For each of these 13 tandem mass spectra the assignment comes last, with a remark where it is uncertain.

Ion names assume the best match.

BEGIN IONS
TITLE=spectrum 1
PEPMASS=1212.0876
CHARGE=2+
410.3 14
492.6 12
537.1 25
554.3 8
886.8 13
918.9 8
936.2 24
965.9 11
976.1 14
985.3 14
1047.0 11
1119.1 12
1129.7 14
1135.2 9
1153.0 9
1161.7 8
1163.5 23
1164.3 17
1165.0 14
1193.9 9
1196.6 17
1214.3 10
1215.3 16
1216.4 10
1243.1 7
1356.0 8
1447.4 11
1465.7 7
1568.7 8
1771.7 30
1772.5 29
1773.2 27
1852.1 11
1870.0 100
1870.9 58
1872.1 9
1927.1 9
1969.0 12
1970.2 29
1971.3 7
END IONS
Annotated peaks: none made
Best candidate: unassigned

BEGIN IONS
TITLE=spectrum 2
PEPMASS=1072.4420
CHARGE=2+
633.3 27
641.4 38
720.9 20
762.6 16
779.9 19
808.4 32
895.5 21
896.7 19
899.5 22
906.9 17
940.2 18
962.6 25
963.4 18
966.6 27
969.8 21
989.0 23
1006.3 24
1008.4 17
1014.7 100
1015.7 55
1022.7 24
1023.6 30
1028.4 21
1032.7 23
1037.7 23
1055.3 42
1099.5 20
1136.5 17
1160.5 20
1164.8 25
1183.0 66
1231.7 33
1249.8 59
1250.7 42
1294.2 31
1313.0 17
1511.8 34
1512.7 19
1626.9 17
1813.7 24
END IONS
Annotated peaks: y6 641.4 | y7 808.4 | y8 895.5 | y9 966.6 | y11 1183.0 | y14 1511.8 | y15 1626.9 | b5 633.3 | b8 962.6 | b11 1249.8 | b16 1813.7 | y10-H3PO4 969.8 | b10-H2O 1160.5 | b11-H2O 1231.7 | prec-H3PO4²⁺ 1023.6 | b8 isotope 963.4 | b11 isotope 1250.7 | y14 isotope 1512.7
Best candidate: IC(cam)EDDSLEDTASS(ph)PVNSPK
How sure: highly likely
Bond coverage: 8 of 18
Organism: Arabidopsis thaliana
Order not shown by the fragments: I1-D4, S6-E8, D9-T10, P14-N16, S17-K19

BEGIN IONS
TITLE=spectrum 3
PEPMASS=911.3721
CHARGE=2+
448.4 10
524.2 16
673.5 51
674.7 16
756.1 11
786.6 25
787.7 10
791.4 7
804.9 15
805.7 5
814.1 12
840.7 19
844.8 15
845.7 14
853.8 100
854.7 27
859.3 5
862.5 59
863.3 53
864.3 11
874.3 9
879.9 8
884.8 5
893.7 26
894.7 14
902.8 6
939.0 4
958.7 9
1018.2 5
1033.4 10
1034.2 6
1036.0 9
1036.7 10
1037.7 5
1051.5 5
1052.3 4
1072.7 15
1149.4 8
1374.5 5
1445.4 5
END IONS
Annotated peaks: none made
Best candidate: no peptide assigned

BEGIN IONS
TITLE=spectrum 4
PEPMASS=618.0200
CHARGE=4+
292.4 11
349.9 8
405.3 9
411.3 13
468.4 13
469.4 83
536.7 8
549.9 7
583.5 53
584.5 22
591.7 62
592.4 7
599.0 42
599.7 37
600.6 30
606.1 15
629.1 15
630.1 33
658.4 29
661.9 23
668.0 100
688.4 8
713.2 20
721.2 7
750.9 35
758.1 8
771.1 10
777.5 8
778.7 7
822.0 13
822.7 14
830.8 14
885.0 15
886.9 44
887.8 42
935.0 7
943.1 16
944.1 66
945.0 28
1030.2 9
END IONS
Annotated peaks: none made
Best candidate: none found

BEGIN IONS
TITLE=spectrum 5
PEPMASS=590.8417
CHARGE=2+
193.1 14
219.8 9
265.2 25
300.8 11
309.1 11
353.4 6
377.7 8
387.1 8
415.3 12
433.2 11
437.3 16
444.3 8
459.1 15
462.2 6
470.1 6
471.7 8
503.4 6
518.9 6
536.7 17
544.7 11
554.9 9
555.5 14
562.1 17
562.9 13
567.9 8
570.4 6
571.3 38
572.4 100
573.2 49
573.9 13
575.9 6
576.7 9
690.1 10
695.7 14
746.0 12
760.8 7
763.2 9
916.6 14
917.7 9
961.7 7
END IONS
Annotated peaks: none made
Best candidate: unidentified

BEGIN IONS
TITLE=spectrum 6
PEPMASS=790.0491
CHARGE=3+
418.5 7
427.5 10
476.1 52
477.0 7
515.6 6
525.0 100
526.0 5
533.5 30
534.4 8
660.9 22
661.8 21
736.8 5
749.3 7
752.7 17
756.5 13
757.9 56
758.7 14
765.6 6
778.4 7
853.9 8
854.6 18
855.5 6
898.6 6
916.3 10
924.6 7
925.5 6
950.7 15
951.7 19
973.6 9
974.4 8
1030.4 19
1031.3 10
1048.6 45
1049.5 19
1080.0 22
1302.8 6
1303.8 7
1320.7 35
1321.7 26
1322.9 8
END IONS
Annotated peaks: none made
Best candidate: unknown

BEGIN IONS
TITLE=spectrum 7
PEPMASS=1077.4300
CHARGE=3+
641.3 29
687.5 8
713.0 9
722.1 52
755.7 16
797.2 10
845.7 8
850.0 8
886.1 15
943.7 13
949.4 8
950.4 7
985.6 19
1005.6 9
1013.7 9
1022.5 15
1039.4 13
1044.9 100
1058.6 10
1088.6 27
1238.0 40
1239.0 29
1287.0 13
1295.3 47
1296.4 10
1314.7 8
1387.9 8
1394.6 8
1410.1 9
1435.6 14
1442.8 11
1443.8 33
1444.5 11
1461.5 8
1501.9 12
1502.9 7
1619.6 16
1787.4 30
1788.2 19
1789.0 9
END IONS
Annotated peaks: none made
Best candidate: none found

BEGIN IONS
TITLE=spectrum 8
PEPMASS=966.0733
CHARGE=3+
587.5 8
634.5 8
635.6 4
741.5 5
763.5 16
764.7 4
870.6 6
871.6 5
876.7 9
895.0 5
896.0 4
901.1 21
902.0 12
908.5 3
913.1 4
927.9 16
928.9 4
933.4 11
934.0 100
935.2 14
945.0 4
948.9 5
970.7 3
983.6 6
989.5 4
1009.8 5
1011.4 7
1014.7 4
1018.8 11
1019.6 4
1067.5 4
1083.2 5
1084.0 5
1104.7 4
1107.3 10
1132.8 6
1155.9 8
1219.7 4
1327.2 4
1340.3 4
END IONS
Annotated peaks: none made
Best candidate: no confident match

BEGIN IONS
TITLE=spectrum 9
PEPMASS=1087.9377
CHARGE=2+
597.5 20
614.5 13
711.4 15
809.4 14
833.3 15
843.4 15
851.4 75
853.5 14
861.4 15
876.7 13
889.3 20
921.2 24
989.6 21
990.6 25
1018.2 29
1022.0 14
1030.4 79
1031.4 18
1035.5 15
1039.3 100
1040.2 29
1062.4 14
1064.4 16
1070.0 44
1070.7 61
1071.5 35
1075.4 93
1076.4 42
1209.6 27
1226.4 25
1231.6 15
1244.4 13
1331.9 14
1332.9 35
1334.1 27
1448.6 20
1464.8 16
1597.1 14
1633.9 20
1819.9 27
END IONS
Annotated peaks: none made
Best candidate: none found

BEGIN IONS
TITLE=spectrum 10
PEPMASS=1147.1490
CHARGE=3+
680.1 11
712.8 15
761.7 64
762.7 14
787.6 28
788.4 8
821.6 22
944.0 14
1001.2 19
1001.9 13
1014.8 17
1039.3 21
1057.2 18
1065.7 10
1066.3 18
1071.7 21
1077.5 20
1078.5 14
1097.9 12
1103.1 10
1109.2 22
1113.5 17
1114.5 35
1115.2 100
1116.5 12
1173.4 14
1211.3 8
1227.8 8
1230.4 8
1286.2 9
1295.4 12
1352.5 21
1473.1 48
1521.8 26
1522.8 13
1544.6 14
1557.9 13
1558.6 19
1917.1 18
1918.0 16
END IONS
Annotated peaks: none made
Best candidate: no reliable match

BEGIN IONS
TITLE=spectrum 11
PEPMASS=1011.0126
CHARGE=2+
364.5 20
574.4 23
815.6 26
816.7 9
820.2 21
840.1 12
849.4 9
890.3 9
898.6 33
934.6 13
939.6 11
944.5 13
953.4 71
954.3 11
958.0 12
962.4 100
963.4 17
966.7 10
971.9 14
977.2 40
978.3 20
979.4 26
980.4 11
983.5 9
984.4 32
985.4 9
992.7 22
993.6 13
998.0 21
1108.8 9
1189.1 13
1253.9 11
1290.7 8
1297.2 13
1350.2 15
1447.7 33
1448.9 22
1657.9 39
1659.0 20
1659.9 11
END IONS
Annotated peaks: none made
Best candidate: no peptide assigned

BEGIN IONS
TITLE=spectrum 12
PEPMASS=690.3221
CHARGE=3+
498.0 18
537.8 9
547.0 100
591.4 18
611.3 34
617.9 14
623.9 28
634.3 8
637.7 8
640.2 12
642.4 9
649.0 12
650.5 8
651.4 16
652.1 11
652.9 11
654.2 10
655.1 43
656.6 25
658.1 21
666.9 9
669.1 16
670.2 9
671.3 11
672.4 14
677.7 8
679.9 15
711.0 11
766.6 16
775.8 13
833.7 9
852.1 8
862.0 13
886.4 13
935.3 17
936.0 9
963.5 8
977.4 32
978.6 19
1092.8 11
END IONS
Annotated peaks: y6 634.3 | y10²⁺ 547.0 | y11²⁺ 611.3 | y13²⁺ 711.0 | y14²⁺ 775.8 | y17²⁺ 935.3 | y17³⁺ 623.9 | y18³⁺ 652.9 | b9 977.4 | y16-H2O²⁺ 852.1 | b10²⁺ or y10-H2O²⁺ 537.8
Best candidate: LSFGDESLKPPPS(ph)PGSMSR
How sure: highly likely
Bond coverage: 7 of 18
Organism: Arabidopsis thaliana
Order not shown by the fragments: F3-D5, S7-L8, P10-S13, P14-R19

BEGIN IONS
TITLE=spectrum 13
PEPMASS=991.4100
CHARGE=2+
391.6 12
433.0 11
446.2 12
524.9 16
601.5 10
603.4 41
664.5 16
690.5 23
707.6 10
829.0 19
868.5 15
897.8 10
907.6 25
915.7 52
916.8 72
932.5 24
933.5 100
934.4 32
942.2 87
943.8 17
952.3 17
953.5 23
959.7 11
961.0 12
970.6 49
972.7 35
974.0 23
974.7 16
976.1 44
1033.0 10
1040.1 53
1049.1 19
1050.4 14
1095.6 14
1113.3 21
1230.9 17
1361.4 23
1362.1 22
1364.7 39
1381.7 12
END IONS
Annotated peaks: none made
Best candidate: unassigned

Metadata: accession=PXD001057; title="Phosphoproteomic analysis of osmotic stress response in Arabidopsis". The sample was taken from Arabidopsis thaliana. For these measurements the instrument was LTQ Orbitrap. Fragment tolerance: 0.5 m/z.